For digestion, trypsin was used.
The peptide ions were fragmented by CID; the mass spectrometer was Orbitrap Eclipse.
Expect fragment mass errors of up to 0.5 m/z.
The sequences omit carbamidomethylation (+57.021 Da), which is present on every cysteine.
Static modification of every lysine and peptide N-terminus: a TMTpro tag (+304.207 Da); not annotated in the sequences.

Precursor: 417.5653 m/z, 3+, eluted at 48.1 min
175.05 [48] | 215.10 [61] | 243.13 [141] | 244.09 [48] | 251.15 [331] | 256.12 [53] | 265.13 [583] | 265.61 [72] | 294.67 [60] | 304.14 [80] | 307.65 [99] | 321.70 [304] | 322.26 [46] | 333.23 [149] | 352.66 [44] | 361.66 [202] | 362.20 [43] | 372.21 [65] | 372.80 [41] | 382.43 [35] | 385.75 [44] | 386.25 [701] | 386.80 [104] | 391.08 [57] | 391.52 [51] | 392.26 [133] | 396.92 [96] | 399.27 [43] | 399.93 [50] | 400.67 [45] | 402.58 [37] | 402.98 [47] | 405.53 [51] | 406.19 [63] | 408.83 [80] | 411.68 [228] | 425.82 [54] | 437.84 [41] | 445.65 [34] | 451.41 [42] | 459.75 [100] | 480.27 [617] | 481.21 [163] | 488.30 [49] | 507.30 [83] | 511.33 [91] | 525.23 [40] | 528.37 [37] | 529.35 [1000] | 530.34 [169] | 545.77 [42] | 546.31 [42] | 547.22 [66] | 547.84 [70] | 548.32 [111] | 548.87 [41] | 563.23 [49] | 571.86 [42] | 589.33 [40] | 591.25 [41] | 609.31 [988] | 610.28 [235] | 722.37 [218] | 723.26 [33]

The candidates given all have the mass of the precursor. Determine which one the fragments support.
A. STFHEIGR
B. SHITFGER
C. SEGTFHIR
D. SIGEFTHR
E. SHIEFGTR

Candidate E.

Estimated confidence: confident
Peaks accounted for: 175.05 y(1)+, 265.13 b(2)++, 321.70 b(3)++, 333.23 y(3)+, 361.66 y(6)++, 386.25 b(4)++, 392.26 b(1)+, 411.68 parent-H2O+++, 459.75 b(5)++, 480.27 y(4)+, 481.21 y(4)+ iso1, 488.30 b(6)++, 511.33 b(2)-H2O+, 529.35 b(2)+, 530.34 b(2)+ iso1, 609.31 y(5)+, 610.28 y(5)+ iso1, 722.37 y(6)+, 723.26 y(6)+ iso1